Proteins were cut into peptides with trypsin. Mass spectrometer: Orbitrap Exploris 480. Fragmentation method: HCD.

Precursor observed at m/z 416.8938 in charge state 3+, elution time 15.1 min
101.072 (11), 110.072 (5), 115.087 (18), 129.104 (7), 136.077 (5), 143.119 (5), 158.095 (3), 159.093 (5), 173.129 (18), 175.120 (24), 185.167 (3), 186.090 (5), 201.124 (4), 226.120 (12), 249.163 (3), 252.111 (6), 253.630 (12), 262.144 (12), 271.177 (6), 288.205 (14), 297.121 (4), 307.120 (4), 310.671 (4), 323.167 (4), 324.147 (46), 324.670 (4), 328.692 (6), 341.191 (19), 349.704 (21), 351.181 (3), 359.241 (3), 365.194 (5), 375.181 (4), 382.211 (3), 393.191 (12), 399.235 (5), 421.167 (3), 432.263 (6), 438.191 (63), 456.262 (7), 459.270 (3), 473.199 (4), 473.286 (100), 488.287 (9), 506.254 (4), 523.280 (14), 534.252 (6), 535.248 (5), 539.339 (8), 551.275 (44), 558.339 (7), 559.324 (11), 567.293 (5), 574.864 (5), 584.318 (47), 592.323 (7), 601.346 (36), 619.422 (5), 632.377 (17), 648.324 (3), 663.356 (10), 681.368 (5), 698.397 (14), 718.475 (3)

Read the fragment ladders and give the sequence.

The 3+ precursor at m/z 416.8938 corresponds to a neutral mass of 1247.660 Da.

y-ion ladder, read starting at the C-terminus, from H2O plus a proton (19.018):
y1 175.120: +156.102 = R
y2 288.205: +113.085 = L/I
y4 473.286: +185.081 = tentatively A + N, or G + Q, order unknown
y5 601.346: +128.060 = Q
y6 698.397: +97.051 = P
From: last y ion; to: whole peptide (MH+); difference: 550.27 = a gap (residues unknown)

b ions: N-terminus first, starting mass one proton (1.007):
b2 324.147: +323.140 = tentatively H + W, order unknown
b3 438.191: +114.044 = N
b4 551.275: +113.084 = L/I
b5 648.324: +97.049 = P

These steps get as far as <gap 323.140>NLPQ<gap 185.081>LR, leaving the gaps open. Each L may be isoleucine.

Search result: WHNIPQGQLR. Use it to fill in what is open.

WH weighs 323.138, for the gap of 323.140.
GQ weighs 185.080, for the gap of 185.081.
The peptide's calculated mass is 1247.652 Da.

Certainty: high, 99%
Fragment ions: 473.286 -> y4, 438.191 -> b3, 584.318 -> y5-NH3, 324.147 -> b2, 551.275 -> b4, 601.346 -> y5, 175.120 -> y1, 349.704 -> y6++, 341.191 -> y6-NH3++, 698.397 -> y6, 288.205 -> y2, 523.280 -> y9-NH3++, 226.120 -> int(PQ), 101.072 -> imm. Q, 456.262 -> y4-NH3, 252.111 -> int(HN), 534.252 -> b4-NH3, 271.177 -> y2-NH3, 365.194 -> int(HNI), 110.072 -> imm. H, 159.093 -> imm. W, 186.090 -> int(QG), 399.235 -> y3-NH3, 681.368 -> y6-NH3, 324.670 -> b5++, 648.324 -> b5, 158.095 -> y1-NH3, 421.167 -> b3-NH3